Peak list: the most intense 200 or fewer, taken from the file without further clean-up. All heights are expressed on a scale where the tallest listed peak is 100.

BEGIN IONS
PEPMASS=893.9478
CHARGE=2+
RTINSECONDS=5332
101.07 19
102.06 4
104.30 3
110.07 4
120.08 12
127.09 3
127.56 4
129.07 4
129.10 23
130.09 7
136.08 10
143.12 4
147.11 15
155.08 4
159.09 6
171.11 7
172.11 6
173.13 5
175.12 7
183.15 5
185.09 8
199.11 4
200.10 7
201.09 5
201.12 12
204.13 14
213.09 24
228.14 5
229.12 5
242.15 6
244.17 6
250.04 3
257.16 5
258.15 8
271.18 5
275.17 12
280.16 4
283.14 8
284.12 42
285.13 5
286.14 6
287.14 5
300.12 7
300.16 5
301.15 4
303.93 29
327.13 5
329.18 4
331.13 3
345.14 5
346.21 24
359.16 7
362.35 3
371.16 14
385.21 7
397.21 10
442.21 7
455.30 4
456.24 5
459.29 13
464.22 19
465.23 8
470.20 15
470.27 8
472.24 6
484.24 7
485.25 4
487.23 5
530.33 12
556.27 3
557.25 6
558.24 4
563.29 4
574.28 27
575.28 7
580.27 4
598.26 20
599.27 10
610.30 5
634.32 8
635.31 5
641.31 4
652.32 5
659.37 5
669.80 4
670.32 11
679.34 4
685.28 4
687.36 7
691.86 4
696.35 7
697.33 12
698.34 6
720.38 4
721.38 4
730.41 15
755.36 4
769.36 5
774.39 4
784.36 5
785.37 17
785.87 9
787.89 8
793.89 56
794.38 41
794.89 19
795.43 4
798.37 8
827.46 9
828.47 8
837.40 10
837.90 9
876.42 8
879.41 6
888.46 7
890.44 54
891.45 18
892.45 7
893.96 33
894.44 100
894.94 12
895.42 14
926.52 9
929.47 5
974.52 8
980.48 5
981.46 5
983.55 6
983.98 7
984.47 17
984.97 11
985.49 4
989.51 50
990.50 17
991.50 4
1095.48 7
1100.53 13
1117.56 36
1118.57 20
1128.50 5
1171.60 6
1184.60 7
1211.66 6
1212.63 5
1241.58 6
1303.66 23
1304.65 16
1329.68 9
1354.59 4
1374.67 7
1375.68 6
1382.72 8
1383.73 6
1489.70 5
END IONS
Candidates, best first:
1. ISPDAWQVC(+57.02)AEALAQK - very strong
Mods: carbamidomethylation on C9
Share of listed intensity explained: 46%
Cleavages seen: 15 of 15
Species: Mus musculus
Assignments: 793.89 [y14++], 890.44 [y8+], 989.51 [y9+], 284.12 [internal PDA], 794.38 [y14++ isotope], 1117.56 [y10+], 346.21 [y3+], 129.10 [y1-H2O+], 1303.66 [y11+], 1118.57 [y10+ isotope], 598.26 [internal PDAWQ], 101.07 [imm. Q], 891.45 [y8+ isotope], 785.37 [y14-NH3++], 470.20 [internal PDAW], 147.11 [y1+], 730.41 [y7+], 371.16 [internal SPDA], 1100.53 [y10-NH3+], 459.29 [y4+], 275.17 [y2+], 530.33 [y5+], 697.33 [internal PDAWQV], 201.12 [b2+], 670.32 [b6+], 837.40 [y15++], 837.90 [y15++ isotope], 785.87 [y14-NH3++ isotope], 798.37 [b7+], 258.15 [y2-NH3+], 385.21 [internal AEAL], 130.09 [y1-NH3+], 1374.67 [y12+], 892.45 [y8+ 2nd isotope], 484.24 [b5+], 300.12 [internal SPD], 1375.68 [y12+ isotope], 698.34 [internal PDAWQV isotope], 159.09 [imm. W], 652.32 [y11++], 257.16 [y2-H2O+], 285.13 [internal PDA isotope], 659.37 [y6+], 1489.70 [y13+], 173.13 [a2+], 1128.50 [b10+], 329.18 [y3-NH3+], 679.34 [y12-NH3++], 102.06 [imm. E], 485.25 [b5+ isotope], 280.16 [b3-H2O+]

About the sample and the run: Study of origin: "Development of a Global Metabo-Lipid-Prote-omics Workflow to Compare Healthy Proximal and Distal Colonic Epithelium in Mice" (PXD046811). The specimen is from Mus musculus. Experimental condition: genotype: wild type; health: healthy. Digestion: trypsin. Instrument: Q Exactive HF-X; fragmentation: HCD.